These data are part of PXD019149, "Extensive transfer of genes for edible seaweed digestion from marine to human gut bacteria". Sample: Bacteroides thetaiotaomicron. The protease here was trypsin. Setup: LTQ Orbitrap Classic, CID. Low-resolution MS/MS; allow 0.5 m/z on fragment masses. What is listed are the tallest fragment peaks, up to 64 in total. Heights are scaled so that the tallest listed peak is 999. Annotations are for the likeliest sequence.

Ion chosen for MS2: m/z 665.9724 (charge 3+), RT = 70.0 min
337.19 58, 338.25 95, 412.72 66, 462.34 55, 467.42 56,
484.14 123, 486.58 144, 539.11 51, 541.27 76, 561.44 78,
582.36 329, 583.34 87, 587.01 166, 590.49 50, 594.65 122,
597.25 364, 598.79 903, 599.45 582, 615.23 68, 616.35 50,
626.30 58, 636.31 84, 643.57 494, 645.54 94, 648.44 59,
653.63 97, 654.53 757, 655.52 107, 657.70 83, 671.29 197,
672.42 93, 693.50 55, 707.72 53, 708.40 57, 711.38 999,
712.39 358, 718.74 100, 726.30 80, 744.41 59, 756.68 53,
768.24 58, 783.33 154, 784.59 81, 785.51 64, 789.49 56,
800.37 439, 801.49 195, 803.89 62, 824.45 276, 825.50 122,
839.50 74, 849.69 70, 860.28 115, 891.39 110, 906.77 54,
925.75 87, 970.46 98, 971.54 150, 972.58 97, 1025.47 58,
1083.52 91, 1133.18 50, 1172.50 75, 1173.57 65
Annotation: {"y2": 338.25, "y4": 582.36, "y5": 711.38, "y6": 824.45, "y6^2+": 412.72, "y7": 971.54, "y7^2+": 486.58, "y9^2+": 598.79, "y13^2+": 849.69, "b6": 671.29, "b7": 800.37, "b9": 1025.47, "b10": 1172.50, "b10^2+": 587.01, "b11^2+": 643.57, "y8-18^2+": 541.27, "y10-18^2+": 654.53, "b7-17": 783.33, "y4 isotope": 583.34, "b6 isotope": 672.42, "y5 isotope": 712.39, "b7 isotope": 801.49, "y6 isotope": 825.50, "y7 isotope": 972.58, "b10 isotope": 1173.57}
Interpretation: ALNEGWEPQFIEDEYR (confidence 99%)
Cleavages seen: 8 of 15; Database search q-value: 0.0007; Species: Bacteroides thetaiotaomicron; Residues whose order the peaks leave open: A1-N3, E4-W6, P8-Q9, D13-E14, Y15-R16